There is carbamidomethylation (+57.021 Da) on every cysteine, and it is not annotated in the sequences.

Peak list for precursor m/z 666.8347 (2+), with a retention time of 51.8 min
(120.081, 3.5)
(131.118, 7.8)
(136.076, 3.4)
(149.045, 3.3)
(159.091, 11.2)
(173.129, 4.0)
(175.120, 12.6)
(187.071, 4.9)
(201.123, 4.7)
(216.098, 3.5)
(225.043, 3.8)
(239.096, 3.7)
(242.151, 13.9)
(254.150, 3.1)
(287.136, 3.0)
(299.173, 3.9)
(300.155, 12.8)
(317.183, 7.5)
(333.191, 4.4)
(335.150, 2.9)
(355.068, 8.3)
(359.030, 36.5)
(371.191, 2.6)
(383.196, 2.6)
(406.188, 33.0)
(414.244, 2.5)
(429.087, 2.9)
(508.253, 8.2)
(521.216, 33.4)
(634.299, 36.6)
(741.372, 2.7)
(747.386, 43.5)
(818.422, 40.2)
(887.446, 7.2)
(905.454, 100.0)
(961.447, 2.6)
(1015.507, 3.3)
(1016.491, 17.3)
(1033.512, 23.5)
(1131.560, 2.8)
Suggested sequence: ADLQSALLDACR, probability 0.99
PTMs: only the fixed ones | Molecular formula: C54H93N17O20S | Calculated monoisotopic mass: 1331.6503 Da | Precursor error: +3.4 ppm | Bond coverage: 10 of 11 | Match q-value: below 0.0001 | Taxon: Brucella abortus | Neutral mass: 1331.655 Da
Peak annotations: 175.120: y1; 187.071: b2; 216.098: int QS; 242.151: int LQ; 287.136: int QSA; 300.155: b3; 335.150: y2; 406.188: y3; 508.253: y9-H2O++; 521.216: y4; 634.299: y5; 747.386: y6; 818.422: y7; 887.446: y8-H2O; 905.454: y8; 1015.507: y9-H2O; 1016.491: y9-NH3; 1033.512: y9

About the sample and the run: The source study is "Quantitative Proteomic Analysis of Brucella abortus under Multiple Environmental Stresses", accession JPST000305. Sample organism: Brucella abortus. Sample details: strain: 104-M; material: cells. Enzyme: trypsin. The spectra were recorded on Q Exactive.